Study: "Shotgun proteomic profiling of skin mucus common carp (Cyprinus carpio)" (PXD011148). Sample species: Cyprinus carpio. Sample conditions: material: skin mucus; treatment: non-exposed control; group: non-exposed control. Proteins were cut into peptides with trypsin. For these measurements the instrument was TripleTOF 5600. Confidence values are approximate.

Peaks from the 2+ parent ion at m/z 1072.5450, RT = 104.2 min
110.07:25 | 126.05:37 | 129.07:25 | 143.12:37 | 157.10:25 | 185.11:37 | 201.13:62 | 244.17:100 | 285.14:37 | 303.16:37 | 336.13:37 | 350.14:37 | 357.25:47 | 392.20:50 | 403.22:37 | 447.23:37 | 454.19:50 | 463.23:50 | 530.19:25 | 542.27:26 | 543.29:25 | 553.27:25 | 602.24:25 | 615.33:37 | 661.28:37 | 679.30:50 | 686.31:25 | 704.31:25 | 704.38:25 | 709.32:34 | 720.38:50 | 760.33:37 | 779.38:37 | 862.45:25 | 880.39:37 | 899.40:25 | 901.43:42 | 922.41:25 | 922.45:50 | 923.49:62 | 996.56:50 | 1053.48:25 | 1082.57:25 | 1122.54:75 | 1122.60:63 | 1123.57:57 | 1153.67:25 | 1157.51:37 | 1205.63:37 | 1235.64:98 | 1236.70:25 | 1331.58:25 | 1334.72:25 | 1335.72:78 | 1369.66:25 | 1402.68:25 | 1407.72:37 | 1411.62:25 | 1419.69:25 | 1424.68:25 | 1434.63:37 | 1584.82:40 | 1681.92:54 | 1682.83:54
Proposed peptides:
1. ISFDPSYVLTVSDFSELPK [99%]
Modifications: none; Elemental formula: C100H150N20O32; Calculated monoisotopic mass: 2143.0725 Da; Precursor mass error: +1.4 ppm; Share of listed intensity explained: 24%; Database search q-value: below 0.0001; Measured neutral mass: 2143.075 Da
Fragment ions: 244.17 [y2+]; 357.25 [y3+]; 447.23 [int PSYV]; 463.23 [b4+]; 553.27 [y10-NH3++]; 720.38 [y6+]; 922.45 [y8+]; 1123.57 [b10+]; 1235.64 [y11+]; 1334.72 [y12+]; 1424.68 [b13+]; 1584.82 [y14+]